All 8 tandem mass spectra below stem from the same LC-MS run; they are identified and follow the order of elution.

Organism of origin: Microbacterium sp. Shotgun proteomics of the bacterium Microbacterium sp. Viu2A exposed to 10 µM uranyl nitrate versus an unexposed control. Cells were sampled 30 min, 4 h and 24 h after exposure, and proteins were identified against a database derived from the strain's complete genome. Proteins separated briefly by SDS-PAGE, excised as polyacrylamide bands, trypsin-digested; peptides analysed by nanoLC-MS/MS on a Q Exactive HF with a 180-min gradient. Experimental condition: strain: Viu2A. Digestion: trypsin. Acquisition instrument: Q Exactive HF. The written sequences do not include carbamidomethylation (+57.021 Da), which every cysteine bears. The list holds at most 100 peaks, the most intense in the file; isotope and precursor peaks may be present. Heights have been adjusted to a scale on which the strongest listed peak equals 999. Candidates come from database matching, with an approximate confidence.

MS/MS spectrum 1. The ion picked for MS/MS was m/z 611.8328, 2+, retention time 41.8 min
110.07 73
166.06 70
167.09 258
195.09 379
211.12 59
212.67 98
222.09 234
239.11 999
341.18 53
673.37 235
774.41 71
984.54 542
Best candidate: THPLTPTAAWK [probable]
Explained intensity: 66%
Precursor neutral mass: 1221.651 Da
Marked peaks: 110.07: imm. H, 211.12: a2, 239.11: b2, 341.18: int. PTAA, 673.37: y6, 774.41: y7, 984.54: y9

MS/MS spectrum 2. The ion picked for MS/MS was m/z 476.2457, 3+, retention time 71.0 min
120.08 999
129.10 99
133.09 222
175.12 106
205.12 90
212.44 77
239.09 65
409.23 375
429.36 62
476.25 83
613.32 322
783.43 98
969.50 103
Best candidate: FGPGVDAGLGFPHR [probable]
Explained intensity: 78%
Precursor neutral mass: 1425.715 Da
Marked peaks: 120.08: imm. F, 175.12: y1, 205.12: y3²⁺, 409.23: y3, 613.32: y5, 783.43: y7, 969.50: y9

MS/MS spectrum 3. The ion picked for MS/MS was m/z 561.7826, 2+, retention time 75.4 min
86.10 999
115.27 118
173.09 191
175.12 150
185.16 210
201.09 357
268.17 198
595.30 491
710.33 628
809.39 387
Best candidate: EAIVDWYAR [confident]
Explained intensity: 86%
Precursor neutral mass: 1121.551 Da
Marked peaks: 86.10: imm. L/I, 173.09: a2, 175.12: y1, 201.09: b2, 595.30: y4, 710.33: y5, 809.39: y6

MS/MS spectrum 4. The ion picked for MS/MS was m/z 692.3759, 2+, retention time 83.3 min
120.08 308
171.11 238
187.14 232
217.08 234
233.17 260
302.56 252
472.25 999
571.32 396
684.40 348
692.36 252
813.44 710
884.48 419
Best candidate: VASELAELVPEAR [confident]
Explained intensity: 72%
Precursor neutral mass: 1382.737 Da
Marked peaks: 171.11: b2, 217.08: int. SE, 472.25: y4, 571.32: b6, 684.40: y6, 813.44: b8, 884.48: y8

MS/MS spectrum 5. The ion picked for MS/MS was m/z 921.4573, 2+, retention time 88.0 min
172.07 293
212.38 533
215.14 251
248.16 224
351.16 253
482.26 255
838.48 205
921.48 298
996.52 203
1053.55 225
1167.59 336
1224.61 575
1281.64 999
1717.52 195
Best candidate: EIGNFGGGGGGTGSVLSFTK [probable]
Explained intensity: 74%
Precursor neutral mass: 1840.900 Da
Marked peaks: 172.07: int. GN, 215.14: a2, 248.16: y2, 482.26: y4, 838.48: y8, 996.52: y10, 1053.55: y11, 1167.59: y13, 1224.61: y14, 1281.64: y15

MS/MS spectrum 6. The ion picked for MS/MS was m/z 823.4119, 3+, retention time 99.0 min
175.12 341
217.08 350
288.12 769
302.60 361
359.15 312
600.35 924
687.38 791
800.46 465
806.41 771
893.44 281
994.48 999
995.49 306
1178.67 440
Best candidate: TDAAMWDIDRDPPALLSPGTAVR [probable]
Explained intensity: 62%
Precursor neutral mass: 2467.214 Da
Marked peaks: 175.12: y1, 217.08: b2, 288.12: b3, 359.15: b4, 600.35: y6, 687.38: y7, 800.46: y8, 1178.67: y12

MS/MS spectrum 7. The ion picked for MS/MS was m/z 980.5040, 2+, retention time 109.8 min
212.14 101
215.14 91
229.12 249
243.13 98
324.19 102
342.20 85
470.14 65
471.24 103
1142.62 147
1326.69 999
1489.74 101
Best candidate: EIVEYPSPAEELEVLSR [probable]
Explained intensity: 92%
Precursor neutral mass: 1958.993 Da
Marked peaks: 215.14: a2, 229.12: int. VE, 243.13: b2, 324.19: b3-H2O, 342.20: b3, 471.24: b4, 1142.62: y10, 1326.69: y12, 1489.74: y13

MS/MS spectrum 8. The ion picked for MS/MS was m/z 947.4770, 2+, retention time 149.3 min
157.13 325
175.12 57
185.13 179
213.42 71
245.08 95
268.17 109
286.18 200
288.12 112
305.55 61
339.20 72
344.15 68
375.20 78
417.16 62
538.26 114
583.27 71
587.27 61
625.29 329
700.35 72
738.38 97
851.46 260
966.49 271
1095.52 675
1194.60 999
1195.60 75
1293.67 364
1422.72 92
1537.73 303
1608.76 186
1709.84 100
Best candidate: AITADEVVEDLLSYAER [confident]
Explained intensity: 95%
Precursor neutral mass: 1892.939 Da
Marked peaks: 157.13: a2, 175.12: y1, 185.13: b2, 245.08: int. DE, 268.17: b3-H2O, 286.18: b3, 288.12: int. TAD, 339.20: b4-H2O, 344.15: int. DEV, 375.20: y3, 538.26: y4, 583.27: b6-H2O, 625.29: y5, 700.35: b7, 738.38: y6, 851.46: y7, 966.49: y8, 1095.52: y9, 1194.60: y10, 1195.60: y10 iso1, 1293.67: y11, 1422.72: y12, 1537.73: y13, 1608.76: y14, 1709.84: y15